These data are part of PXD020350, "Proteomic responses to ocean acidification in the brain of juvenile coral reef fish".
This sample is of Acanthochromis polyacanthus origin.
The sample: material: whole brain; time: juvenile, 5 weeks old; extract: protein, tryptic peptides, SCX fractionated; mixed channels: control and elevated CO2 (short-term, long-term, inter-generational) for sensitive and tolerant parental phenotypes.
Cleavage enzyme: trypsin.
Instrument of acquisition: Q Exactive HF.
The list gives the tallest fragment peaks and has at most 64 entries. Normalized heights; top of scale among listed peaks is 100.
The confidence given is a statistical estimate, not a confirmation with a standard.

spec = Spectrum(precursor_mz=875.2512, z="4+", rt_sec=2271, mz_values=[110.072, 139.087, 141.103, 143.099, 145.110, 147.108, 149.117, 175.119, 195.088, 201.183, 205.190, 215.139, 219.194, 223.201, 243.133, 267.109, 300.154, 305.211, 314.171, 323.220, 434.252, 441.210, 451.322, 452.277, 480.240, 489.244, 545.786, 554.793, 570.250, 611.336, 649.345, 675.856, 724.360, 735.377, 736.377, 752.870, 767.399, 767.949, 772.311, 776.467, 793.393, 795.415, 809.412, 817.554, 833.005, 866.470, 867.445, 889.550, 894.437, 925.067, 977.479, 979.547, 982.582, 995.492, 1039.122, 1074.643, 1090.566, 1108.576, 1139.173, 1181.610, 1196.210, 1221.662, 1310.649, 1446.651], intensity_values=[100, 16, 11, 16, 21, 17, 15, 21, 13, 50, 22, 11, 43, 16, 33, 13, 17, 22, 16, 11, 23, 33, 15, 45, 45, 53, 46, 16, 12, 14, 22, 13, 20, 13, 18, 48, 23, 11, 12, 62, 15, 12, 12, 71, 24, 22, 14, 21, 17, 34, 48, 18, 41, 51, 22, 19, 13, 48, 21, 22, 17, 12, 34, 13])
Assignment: (itraq8)-EGSASGTTLLEALDAILPPARPTDK(itraq8)PLR
Est. probability: 99%
Lower-ranked matches: n/a
Modified residues: an iTRAQ 8-plex tag on the N-terminus and an iTRAQ 8-plex tag on K25; Intensity explained: 41%; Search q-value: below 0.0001; Measured neutral mass: 3496.976 Da; Order not fixed by the main ion series: G2-A4, P18-D24, K25-L27
Annotation:
mz,ion
175.119,y1
300.154,int ALD
305.211,tag ion
314.171,int LEA
434.252,b1
649.345,b4
736.377,b5
767.949,y11-NH3++
776.467,y11++
793.393,b6
817.554,y4
833.005,y12++
889.550,y13++
894.437,b7
925.067,y14++
977.479,b8-H2O
982.582,y15++
995.492,b8
1039.122,y16++
1074.643,y17++
1090.566,b9-H2O
1108.576,b9
1139.173,y18++
1221.662,b10